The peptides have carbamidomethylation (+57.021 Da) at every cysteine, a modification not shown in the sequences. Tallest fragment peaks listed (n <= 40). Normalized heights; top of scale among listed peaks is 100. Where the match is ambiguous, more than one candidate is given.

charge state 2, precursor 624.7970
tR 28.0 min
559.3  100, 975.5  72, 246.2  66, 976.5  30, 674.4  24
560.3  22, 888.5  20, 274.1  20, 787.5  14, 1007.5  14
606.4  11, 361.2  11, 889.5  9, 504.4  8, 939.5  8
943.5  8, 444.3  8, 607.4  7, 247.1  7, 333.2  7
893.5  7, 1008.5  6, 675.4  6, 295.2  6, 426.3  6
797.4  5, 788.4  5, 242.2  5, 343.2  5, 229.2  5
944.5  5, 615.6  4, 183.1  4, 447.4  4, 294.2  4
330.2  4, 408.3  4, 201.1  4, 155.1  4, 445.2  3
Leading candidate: CLSTIDPETGR
Probability correct: 99%
Close rivals: none
Modifications: only the fixed ones; Molecular formula: C50H85N15O20S; Error: -1.7 ppm; Matched intensity: 71%; Bonds covered: 4 of 10; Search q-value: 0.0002; Precursor neutral mass: 1247.579 Da; Order taken from the database: C1-L2, T4-I5, P7-R11
Assigned peaks:
  246.2 a2
  274.1 b2
  343.2 b3-H2O
  361.2 b3
  559.3 y5
  560.3 y5 isotope
  674.4 y6
  675.4 y6 isotope
  787.5 y7 or b7
  888.5 y8
  889.5 y8 isotope
  975.5 y9
  976.5 y9 isotope

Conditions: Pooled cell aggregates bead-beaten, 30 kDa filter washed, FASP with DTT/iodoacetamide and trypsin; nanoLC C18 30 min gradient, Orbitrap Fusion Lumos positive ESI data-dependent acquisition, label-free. Experimental condition: organism: enrichment culture (Acetobacterium wieringae and Comamonas sp.); material: cells; medium: H2/bicarbonate minimal medium; treatment: isoprene; time: 10 days. Enzymatic digestion was performed using trypsin. Run on Orbitrap Fusion Lumos, fragmented with HCD. Fragments were measured at unit resolution, so match them within 0.5 m/z.